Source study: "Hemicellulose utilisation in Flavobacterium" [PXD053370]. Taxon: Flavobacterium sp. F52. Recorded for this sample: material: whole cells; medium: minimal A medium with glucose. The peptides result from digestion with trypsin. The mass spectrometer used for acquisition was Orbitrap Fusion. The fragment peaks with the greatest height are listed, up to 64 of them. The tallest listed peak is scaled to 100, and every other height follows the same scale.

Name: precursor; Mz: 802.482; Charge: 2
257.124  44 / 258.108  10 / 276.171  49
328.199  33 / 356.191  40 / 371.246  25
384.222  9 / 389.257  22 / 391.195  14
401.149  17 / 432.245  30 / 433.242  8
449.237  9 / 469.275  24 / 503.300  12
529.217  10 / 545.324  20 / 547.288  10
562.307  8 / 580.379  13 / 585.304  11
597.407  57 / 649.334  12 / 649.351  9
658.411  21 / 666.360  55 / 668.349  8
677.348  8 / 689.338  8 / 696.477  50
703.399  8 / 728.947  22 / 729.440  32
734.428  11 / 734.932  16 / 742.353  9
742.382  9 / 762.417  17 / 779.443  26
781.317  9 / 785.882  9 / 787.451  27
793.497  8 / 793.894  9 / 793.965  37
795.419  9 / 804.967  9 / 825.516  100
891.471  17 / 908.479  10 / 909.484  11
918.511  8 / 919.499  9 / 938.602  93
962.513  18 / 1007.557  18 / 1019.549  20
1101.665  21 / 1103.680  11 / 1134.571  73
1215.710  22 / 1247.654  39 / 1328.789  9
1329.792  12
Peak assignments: b2 (276.171), b3-H2O (371.246), b3 (389.257), LNY internal (391.195), b4 (503.300), y5-NH3 (580.379), y5 (597.407), b5-NH3 (649.334), b5 (666.360), y6 (696.477), y12^2 (728.947), b6-NH3 (762.417), b6 (779.443), precursor-NH3^2 (793.965), y7 (825.516), b7 (908.479), b7 isotope (909.484), y8 (938.602), b8 (1007.557), y9 (1101.665), y10 (1215.710), y11 (1328.789), y11 isotope (1329.792)
Candidates: {"FKLNYIEVPLLVR": 0.99}
Modified residues: none; Theoretical neutral mass: 1602.9497 Da; Intensity explained: 50%; Bonds covered: 8 of 12; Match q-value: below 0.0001; Order taken from the database: P9-R13
Probable second peptide in the scan: AANVIDTMELIGEVK (2+, m/z 801.92): b3 (257.124), b4 (356.191), y4 (432.245), b5 (469.275), y6 (658.411), y7 (787.451), y9 (1019.549), y10 (1134.571), y11 (1247.654)